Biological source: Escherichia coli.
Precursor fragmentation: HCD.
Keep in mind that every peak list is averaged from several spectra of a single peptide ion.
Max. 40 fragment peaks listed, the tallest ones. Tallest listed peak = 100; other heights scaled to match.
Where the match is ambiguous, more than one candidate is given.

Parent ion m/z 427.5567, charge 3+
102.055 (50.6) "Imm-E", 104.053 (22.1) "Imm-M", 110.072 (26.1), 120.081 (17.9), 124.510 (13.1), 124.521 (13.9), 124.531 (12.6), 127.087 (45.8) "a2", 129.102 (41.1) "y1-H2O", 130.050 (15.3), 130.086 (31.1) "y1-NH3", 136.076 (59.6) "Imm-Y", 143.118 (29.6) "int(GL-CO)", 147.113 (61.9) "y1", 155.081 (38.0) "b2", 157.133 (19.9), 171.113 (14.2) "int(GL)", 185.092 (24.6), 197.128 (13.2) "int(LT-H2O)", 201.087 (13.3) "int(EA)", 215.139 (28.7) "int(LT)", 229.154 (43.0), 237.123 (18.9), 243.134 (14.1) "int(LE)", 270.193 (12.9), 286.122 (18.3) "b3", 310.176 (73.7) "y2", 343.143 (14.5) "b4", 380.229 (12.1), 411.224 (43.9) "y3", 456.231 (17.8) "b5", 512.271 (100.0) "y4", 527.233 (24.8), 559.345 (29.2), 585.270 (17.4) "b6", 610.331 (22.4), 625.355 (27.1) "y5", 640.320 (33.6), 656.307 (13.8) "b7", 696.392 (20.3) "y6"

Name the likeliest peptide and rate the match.
GPMGLEALTTYK (confidence 0.99)

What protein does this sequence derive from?
Gamma-glutamyl phosphate reductase (proA, P07004), residues 395 to 406.

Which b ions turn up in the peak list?
b2, b3, b4, b5, b6 and b7.